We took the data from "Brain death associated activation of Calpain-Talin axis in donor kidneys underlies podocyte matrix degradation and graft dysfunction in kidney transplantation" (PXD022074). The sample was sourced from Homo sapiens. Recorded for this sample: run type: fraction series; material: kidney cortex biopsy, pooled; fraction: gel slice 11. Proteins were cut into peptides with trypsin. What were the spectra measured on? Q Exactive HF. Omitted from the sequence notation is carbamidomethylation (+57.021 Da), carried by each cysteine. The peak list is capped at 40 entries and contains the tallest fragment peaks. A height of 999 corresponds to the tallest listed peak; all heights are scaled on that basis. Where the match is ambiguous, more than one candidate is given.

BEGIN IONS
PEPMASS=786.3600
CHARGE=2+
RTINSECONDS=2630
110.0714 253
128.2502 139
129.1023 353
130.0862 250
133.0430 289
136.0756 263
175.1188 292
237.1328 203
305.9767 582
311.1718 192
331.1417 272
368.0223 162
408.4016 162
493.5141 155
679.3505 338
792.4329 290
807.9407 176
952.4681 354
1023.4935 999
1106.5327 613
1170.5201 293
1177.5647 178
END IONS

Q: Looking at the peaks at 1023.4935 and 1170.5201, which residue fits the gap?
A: The observed gap, 147.0266, agrees with the residue mass of methionine (M) with oxidation, 147.0354.

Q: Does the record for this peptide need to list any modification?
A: Yes. To be listed: oxidation on M5.

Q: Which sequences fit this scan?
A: LGCAM[Oxidation]ACLNYNIR
Estimated probability: 99%
Other candidates: none

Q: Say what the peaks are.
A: 175.1188 -> y1 +R; 679.3505 -> y5; 792.4329 -> y6 +L; 952.4681 -> y7 +C; 1023.4935 -> y8 +A; 1170.5201 -> y9 +M[Oxidation]; 331.1417 -> b3 +LGC; 1106.5327 -> y9-64; 133.0430 -> immonium C(cam); 136.0756 -> immonium Y

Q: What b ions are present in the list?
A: b3.